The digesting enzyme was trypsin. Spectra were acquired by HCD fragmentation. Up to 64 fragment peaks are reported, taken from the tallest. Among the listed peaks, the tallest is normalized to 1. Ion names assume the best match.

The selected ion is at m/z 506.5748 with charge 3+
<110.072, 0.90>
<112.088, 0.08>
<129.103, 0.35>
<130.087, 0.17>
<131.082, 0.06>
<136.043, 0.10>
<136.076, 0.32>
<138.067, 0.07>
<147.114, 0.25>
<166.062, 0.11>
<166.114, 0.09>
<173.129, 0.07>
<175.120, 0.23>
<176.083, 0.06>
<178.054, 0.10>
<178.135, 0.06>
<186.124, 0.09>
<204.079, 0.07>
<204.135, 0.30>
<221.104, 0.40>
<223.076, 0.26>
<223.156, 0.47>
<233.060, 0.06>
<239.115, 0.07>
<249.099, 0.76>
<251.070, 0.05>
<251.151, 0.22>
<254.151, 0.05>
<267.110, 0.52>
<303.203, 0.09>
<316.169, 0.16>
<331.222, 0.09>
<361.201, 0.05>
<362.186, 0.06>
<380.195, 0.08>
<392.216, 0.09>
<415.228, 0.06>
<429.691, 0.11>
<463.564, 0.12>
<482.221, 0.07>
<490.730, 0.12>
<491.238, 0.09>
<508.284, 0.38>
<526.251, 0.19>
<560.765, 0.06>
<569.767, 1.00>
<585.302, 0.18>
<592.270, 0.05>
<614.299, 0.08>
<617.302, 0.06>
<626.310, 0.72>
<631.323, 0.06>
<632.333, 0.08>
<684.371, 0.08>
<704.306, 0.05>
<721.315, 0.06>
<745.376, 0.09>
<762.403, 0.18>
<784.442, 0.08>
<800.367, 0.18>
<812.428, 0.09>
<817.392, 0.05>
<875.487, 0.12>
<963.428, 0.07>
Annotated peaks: 110.072 imm H | 112.088 imm R-NH3 | 136.076 imm Y | 166.114 y2 2+ | 175.120 y1 | 223.156 internal HI-CO | 239.115 a2 | 249.099 b2-H2O | 251.151 internal HI | 267.110 b2 | 316.169 y5 2+ | 331.222 y2 | 362.186 b3-H2O | 380.195 b3 | 463.564 y12 3+ | 482.221 y8-NH3 2+ | 490.730 y8 2+ | 526.251 y9 2+ | 560.765 y10-H2O 2+ | 569.767 y10 2+ | 614.299 y5-NH3 | 617.302 y11-H2O 2+ | 626.310 y11 2+ | 631.323 y5 | 800.367 y7-NH3 | 817.392 y7 | 963.428 y8-NH3
Proposed peptide: EHISAYGEGNERR
Est. probability: 0.99
Runners-up: none
Elemental formula: C62H96N22O23; Mass error: +0.5 ppm; Backbone bonds with an ion: 9 of 12; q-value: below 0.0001; Order not fixed by the main ion series: G7-E8, G9-E11